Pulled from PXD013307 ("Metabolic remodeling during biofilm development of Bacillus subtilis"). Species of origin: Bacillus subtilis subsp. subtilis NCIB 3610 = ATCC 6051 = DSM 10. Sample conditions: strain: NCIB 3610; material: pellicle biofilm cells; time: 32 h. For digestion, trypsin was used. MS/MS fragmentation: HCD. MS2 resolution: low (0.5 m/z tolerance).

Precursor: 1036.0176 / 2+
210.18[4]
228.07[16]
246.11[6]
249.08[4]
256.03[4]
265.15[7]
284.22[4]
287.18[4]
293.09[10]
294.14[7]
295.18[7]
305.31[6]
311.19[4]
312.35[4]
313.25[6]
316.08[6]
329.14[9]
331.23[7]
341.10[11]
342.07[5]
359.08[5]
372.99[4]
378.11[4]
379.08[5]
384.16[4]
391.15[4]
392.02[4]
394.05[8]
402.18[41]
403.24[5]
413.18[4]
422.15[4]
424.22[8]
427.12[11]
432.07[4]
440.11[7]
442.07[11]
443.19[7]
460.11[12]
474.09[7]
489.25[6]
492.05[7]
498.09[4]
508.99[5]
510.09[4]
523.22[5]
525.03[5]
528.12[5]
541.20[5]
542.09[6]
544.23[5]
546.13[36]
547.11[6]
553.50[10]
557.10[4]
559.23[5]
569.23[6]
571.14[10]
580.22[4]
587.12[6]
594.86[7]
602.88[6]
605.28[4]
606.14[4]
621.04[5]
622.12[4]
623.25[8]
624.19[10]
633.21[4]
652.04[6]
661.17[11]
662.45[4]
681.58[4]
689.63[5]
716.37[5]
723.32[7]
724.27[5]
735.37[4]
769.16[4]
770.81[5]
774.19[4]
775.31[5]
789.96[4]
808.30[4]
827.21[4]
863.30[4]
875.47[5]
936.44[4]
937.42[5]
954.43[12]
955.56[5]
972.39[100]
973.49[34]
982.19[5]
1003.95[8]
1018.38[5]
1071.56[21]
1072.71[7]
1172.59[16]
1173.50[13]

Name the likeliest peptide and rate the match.
  GSTITYEFTVPTLDGSPSAK	0.99

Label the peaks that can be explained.
228.07 b3-H2O, 246.11 b3, 341.10 b4-H2O, 359.08 b4, 384.16 y4-H2O, 402.18 y4, 403.24 y4 M+1, 442.07 b5-H2O, 460.11 b5, 489.25 y5, 546.13 y6, 547.11 y6 M+1, 605.28 b6-H2O, 623.25 b6, 661.17 y7, 875.47 y9, 954.43 y10-H2O, 955.56 y10-H2O M+1, 972.39 y10, 973.49 y10 M+1, 1071.56 y11, 1072.71 y11 M+1, 1172.59 y12, 1173.50 y12 M+1